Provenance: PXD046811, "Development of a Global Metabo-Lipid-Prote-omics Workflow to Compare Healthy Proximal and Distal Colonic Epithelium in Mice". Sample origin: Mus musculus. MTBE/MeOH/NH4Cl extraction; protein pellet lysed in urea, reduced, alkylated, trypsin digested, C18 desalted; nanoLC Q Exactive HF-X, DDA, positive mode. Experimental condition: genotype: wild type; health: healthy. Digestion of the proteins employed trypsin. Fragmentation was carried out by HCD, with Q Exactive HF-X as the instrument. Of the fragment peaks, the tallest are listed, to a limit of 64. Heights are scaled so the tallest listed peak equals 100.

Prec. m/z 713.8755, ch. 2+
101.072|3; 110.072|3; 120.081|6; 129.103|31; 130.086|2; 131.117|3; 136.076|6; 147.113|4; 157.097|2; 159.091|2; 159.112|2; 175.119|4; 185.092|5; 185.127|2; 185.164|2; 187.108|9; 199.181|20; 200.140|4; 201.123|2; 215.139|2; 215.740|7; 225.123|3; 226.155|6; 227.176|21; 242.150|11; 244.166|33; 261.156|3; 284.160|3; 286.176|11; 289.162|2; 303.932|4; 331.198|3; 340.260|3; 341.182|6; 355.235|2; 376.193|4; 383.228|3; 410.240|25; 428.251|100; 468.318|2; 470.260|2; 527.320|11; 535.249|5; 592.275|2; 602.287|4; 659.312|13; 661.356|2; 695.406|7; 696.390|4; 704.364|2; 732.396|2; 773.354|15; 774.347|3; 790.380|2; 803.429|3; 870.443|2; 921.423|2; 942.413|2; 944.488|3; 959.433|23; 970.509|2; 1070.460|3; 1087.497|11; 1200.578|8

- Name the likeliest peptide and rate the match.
  LIIQWNGPESNR
Estimated confidence: near certain
Could also be: none found

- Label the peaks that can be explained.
  101.072: imm. Q | 159.091: imm. W | 175.119: y1 | 199.181: a2 | 227.176: b2 | 289.162: y2 | 340.260: b3 | 355.235: int IIQ | 376.193: y3 | 468.318: b4 | 535.249: y9-H2O++ | 592.275: y10-NH3++ | 602.287: y5 | 659.312: y6 | 773.354: y7 | 942.413: y8-NH3 | 959.433: y8 | 1070.460: y9-NH3 | 1087.497: y9 | 1200.578: y10

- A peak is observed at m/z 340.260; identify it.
  The peak at m/z 340.260 belongs to b3, i.e. the first 3 residues (LII), charge 1+.

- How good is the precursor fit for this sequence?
  Taking 713.8755 as the calculated m/z, the error equals 0.0 ppm.

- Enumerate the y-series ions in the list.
  y1, y2, y3, y5, y6, y7, y8, y9 and y10.